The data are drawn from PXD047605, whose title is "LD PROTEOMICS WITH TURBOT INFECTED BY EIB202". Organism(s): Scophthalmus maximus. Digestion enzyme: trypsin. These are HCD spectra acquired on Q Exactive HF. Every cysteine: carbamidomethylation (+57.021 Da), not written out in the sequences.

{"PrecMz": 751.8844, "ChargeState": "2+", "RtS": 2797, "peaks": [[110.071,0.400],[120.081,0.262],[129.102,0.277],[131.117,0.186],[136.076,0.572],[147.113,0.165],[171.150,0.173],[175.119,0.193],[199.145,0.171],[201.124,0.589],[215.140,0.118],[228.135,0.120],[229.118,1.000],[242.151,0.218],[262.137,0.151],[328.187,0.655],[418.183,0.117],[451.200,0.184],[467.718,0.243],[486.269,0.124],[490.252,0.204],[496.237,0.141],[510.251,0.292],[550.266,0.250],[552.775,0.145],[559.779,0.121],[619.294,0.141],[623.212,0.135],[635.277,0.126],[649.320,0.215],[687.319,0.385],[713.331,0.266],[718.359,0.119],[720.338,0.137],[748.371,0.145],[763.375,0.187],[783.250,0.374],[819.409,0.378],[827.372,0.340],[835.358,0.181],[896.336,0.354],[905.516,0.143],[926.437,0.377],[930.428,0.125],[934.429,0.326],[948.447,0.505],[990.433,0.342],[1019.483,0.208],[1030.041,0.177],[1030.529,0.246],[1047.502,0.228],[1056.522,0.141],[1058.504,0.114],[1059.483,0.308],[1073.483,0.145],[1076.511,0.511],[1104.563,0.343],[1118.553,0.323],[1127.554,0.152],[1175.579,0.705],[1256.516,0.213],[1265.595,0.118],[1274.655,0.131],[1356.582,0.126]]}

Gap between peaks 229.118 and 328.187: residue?
The gap is 99.069, which matches valine (V), residue mass 99.068.

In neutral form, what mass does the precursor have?
In daltons, 1501.754, from (m/z − 1.00728) × 2.

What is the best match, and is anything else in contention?
* DLVVQETVEDIDK - almost certain, 99%

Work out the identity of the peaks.
y1 147.113, y2 262.137, y4 490.252, y5 619.294, y6 718.359, y7 819.409, y8 948.447, y9 1076.511, y10 1175.579, y11 1274.655, b2 229.118, b3 328.187, y1-H2O 129.102, y9-H2O 1058.504, y9-NH3 1059.483, a2 201.124
Further peaks fit a co-eluting peptide: VPDDHAIADLAM(+15.99)YNYVEM(+15.99)R (3+), giving y1 175.119, y3 451.200, y4 550.266, b6 635.277, y5 713.331, y6 827.372, b9 934.429, y7 990.433, b11 1118.553